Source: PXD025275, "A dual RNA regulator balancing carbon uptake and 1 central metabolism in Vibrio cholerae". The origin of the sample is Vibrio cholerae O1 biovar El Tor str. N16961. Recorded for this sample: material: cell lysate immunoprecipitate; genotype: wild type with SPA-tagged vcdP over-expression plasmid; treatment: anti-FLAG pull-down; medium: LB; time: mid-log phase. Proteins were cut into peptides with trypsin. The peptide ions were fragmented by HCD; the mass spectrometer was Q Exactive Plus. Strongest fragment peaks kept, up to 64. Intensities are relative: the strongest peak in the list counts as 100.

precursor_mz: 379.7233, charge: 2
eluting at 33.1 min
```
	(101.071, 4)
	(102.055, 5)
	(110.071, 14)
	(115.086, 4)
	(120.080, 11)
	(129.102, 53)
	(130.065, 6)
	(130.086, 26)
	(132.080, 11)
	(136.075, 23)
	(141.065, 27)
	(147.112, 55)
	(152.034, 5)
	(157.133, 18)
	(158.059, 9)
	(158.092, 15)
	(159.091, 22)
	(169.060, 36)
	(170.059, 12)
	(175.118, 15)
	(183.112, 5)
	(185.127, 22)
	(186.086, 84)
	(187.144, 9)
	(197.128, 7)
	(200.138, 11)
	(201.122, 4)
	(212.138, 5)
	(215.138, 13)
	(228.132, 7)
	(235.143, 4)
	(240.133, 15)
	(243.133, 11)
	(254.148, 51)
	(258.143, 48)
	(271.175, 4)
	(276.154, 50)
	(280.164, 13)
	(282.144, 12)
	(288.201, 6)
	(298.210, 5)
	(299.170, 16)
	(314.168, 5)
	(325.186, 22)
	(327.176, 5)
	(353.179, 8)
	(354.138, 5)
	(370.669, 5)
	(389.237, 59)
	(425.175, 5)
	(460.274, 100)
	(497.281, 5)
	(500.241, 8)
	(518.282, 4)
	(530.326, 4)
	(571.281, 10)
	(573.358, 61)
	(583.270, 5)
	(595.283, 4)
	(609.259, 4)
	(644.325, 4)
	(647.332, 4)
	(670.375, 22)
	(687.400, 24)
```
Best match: ANIAIEK (confidence 99%)
Monoisotopic mass: 757.4334 Da
Explained intensity: 67%
Cleavages seen: 6 of 6
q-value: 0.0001
Order taken from the database: none
Fragment matches: {"147.112": "y1", "276.154": "y2", "389.237": "y3", "460.274": "y4", "573.358": "y5", "687.400": "y6", "186.086": "b2", "299.170": "b3", "129.102": "y1-H2O", "130.086": "y1-NH3", "258.143": "y2-H2O", "670.375": "y6-NH3", "169.060": "b2-NH3", "282.144": "b3-NH3", "353.179": "b4-NH3", "158.092": "a2", "271.175": "a3", "157.133": "internal IA-CO", "185.127": "internal IA", "200.138": "internal NI-CO", "215.138": "internal IE-CO", "228.132": "internal NI", "243.133": "internal IE", "298.210": "internal IAI", "314.168": "internal AIE", "102.055": "Imm-E"}